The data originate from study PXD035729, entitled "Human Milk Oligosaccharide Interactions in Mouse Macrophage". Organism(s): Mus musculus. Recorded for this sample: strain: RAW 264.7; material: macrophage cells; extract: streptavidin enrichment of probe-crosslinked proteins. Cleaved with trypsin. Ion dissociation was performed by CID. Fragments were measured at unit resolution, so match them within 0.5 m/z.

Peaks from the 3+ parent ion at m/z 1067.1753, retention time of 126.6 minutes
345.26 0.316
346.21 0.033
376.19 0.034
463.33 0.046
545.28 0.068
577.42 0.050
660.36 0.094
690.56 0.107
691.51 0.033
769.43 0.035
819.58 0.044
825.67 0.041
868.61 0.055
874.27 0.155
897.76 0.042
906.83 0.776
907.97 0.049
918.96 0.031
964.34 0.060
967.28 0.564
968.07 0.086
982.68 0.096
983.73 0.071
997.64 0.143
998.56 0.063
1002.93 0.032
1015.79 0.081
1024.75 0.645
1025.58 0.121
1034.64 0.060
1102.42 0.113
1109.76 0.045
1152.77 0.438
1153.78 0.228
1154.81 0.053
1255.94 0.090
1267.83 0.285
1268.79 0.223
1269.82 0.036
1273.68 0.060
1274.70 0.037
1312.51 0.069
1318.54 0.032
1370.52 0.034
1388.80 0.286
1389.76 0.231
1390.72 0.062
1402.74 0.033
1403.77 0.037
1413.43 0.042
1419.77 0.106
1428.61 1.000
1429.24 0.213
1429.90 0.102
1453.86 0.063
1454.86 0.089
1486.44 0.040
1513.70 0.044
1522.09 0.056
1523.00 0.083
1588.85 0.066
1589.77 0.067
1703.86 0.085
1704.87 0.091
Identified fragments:
1428.61 y23²⁺
906.83 y14²⁺
1024.75 b16²⁺
967.28 b15²⁺
1152.77 y8
345.26 b1
1388.80 b10
1267.83 y9
1389.76 b10 isotope
1153.78 y8 isotope
1268.79 y9 isotope
874.27 b13²⁺
997.64 b7
1102.42 y17²⁺
690.56 y4
982.68 y6
1255.94 b20²⁺
1015.79 b16-H2O²⁺
983.73 y6 isotope
1312.51 b21²⁺
1453.86 y11
998.56 b7 isotope
964.34 y15²⁺
1273.68 b9
868.61 b6
577.42 y3
463.33 y2
1109.76 b18²⁺
819.58 y5
897.76 y14-H2O²⁺
1403.77 b23-H2O²⁺
1274.70 b9 isotope
769.43 b5
691.51 y4 isotope
1318.54 y21²⁺
Top hit: [TMT6plex]-N[Deamidated]GYGFVEFEDSRDADDAVYELNSK[TMT6plex] (probable, 90%)
Formula: C135[13C]8H209N31[15N]2O50; Monoisotopic mass: 3198.5035 Da; Share of listed intensity explained: 77%; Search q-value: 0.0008; Protein match: Serine/arginine-rich splicing factor 6 (Srsf6, Q3TWW8); Protein positions: 35-58; Organism: Mus musculus; Order not fixed by the main ion series: G2-Y3, G4-F5, F8-E9, S11-D13, A14-D15, A17-V18, S23-K24